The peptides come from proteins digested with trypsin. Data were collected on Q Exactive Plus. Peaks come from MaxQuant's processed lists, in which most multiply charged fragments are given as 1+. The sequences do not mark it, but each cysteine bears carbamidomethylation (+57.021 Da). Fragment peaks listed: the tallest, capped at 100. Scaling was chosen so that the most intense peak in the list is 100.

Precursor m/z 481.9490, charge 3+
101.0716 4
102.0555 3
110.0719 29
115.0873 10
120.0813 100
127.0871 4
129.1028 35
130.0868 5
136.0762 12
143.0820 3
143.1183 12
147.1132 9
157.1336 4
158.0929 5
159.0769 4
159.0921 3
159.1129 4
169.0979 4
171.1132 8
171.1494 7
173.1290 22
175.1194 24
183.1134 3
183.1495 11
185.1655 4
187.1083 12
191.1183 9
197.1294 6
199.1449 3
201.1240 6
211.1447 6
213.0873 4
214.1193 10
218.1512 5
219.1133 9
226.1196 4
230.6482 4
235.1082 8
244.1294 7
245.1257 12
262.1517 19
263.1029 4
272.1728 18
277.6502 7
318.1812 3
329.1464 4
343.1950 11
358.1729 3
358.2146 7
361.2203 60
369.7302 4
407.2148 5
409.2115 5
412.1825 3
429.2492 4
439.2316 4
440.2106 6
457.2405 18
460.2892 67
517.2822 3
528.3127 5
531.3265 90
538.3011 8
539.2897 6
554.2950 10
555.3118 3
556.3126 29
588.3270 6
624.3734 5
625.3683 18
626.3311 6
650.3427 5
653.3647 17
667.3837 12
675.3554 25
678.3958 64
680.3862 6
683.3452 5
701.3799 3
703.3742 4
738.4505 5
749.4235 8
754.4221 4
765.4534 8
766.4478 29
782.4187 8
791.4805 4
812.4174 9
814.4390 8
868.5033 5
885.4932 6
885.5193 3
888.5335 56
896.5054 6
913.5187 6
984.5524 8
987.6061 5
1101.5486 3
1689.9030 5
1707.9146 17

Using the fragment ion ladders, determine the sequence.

In neutral form, the 3+ precursor at m/z 481.9490 has a mass of 1442.825 Da.

y series | from C-terminus | start H2O + H+ (19.018):
y1 175.1194: +156.1016 = R
y2 262.1517: +87.0323 = S
y3 361.2203: +99.0686 = V
y4 460.2892: +99.0689 = V
y5 531.3265: +71.0373 = A
y6 678.3958: +147.0693 = F
y7 791.4805: +113.0847 = L/I
y8 888.5335: +97.0530 = P
y9 987.6061: +99.0726 = V
Last y ion to MH+: 456.23 = a stretch that the mass alone does not identify

b-ion series, N-terminus onward, starting at 1.007 (a proton):
b2 214.1193: +213.1120 = tentatively G + R, or N + V, order unknown
b3 329.1464: +115.0271 = D
b4 457.2405: +128.0941 = K
b5 556.3126: +99.0721 = V
b6 653.3647: +97.0521 = P
b7 766.4478: +113.0831 = L/I
b8 913.5187: +147.0709 = F
b9 984.5524: +71.0337 = A

From these steps alone: [213.1120]DKVPLFAVVSR. L is written for L/I.

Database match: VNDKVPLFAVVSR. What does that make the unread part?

213.1120: VN, 213.111 by calculation
The whole peptide comes to 1442.825 Da, against 1442.825 measured.

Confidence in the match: 99%
Fragment assignments:
immonium F: 120.0813
int. AV-28: 143.1183
y1-17: 158.0929
int. VS-28: 159.1129
int. VS-18: 169.0979
int. AV: 171.1132
int. VV-28: 171.1494
y1: 175.1194
int. PL-28: 183.1495
int. VS: 187.1083
int. FA-28: 191.1183
int. VP: 197.1294
int. VV: 199.1449
int. PL: 211.1447
b2: 214.1193
int. FA: 219.1133
y4^2: 230.6482
int. DK: 244.1294
y2-17: 245.1257
y2: 262.1517
b6-18^2: 318.1812
b3: 329.1464
int. NDK: 358.1729
int. PLF: 358.2146
y3: 361.2203
a4: 429.2492
b4-18: 439.2316
b4-17: 440.2106
b4: 457.2405
y4: 460.2892
a5: 528.3127
y5: 531.3265
b5-18: 538.3011
b5-17: 539.2897
b5: 556.3126
a6: 625.3683
b6: 653.3647
y6: 678.3958
a7: 738.4505
b7-17: 749.4235
b7: 766.4478
y7: 791.4805
a8: 885.5193
y8: 888.5335
b8: 913.5187
b9: 984.5524
y9: 987.6061